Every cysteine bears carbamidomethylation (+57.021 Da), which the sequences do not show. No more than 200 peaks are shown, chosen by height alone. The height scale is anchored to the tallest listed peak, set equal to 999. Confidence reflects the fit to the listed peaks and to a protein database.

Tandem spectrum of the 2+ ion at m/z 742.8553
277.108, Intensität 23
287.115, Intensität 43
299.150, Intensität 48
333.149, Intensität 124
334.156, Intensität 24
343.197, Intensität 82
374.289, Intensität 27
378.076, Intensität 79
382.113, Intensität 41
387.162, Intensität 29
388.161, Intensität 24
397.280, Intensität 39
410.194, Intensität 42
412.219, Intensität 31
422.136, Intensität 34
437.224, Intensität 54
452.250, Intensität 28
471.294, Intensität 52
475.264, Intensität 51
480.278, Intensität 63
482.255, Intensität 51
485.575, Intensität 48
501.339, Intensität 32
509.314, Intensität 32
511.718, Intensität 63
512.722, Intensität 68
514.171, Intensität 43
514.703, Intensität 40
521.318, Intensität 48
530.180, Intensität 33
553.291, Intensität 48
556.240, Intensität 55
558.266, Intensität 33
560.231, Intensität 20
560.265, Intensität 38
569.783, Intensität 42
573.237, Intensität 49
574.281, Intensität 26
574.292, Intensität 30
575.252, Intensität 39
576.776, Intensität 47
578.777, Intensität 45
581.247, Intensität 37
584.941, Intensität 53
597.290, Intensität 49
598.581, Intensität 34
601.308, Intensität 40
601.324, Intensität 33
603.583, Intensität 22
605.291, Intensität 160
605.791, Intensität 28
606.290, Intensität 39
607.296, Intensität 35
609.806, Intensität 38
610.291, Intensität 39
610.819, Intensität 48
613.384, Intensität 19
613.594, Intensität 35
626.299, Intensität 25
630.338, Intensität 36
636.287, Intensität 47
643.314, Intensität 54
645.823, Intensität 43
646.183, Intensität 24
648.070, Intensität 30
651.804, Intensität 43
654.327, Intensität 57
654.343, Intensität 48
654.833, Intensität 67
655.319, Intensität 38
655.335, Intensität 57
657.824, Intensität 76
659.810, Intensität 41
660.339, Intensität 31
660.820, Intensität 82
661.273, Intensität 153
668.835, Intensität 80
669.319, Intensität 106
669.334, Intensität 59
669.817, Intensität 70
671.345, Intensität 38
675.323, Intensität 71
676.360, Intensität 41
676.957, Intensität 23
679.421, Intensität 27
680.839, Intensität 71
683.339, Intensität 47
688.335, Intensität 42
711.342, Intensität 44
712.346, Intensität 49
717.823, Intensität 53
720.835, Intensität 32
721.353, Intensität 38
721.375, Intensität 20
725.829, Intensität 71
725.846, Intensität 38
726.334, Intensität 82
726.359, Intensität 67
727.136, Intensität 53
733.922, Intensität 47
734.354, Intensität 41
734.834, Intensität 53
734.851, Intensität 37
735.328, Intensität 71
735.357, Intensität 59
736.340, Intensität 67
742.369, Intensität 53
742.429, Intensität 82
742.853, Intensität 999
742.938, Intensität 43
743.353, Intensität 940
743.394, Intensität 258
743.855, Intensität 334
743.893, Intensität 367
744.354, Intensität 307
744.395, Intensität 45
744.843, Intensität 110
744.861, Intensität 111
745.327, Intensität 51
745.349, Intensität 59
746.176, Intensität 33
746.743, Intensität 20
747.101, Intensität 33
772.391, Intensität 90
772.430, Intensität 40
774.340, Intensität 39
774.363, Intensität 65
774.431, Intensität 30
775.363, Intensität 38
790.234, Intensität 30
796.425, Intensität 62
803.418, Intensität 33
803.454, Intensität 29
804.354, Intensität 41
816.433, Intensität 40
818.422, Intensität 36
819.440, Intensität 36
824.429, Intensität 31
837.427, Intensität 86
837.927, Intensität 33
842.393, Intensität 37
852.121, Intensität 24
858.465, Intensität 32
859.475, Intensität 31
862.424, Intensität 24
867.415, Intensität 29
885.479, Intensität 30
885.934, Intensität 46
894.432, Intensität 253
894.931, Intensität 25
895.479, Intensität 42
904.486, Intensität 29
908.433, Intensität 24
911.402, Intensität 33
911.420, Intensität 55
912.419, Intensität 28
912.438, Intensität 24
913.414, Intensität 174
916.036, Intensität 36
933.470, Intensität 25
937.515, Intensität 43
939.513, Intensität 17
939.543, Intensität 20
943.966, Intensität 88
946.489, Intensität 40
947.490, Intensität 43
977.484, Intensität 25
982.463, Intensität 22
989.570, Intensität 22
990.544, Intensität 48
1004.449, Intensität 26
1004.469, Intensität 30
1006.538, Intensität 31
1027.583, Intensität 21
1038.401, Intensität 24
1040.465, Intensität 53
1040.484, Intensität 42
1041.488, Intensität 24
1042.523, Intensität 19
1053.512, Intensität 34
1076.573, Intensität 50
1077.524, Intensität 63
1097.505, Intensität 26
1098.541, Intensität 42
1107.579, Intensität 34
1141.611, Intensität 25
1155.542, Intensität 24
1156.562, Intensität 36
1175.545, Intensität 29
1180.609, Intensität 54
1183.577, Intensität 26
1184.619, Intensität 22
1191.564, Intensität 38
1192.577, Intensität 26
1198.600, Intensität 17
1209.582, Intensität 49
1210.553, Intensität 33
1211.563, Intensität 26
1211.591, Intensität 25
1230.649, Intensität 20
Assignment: FQGLQHLLCTHM - 99%
Elemental formula: C65H101N19O17S2
Precursor mass error: -7.0 ppm
Cleavages seen: 8 of 11
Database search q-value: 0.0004
Measured neutral mass: 1483.696 Da
Order not shown by the fragments: L4-Q5, C9-T10, H11-M12
Interpreted peaks: 287.115: y2, 661.273: y5, 774.363: y6, 911.420: y7, 576.776: y9++, 1209.582: y10, 605.291: y10++, 669.319: y11++, 333.149: b3, 574.292: b5, 711.342: b6, 824.429: b7, 937.515: b8, 1198.600: b10, 530.180: y4-H2O, 511.718: y8-NH3++, 1191.564: y10-H2O, 660.820: y11-NH3++, 1180.609: b10-H2O, 659.810: b11-NH3++, 734.354: p-NH3++, 742.853: p++, 605.791: y10++ isotope, 606.290: y10++ 2nd isotope, 669.817: y11++ isotope, 734.851: p-NH3++ isotope, 735.357: p-NH3++ 2nd isotope, 743.353: p++ isotope, 743.855: p++ 2nd isotope, 744.354: p++ 3rd isotope, 775.363: y6 isotope, 912.419: y7 isotope, 1192.577: y10-H2O isotope

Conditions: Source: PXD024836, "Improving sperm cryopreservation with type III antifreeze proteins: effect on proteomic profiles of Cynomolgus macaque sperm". Sample conditions: organism: Macaca fascicularis; material: sperm. The peptides result from digestion with trypsin. Acquired on timsTOF Pro.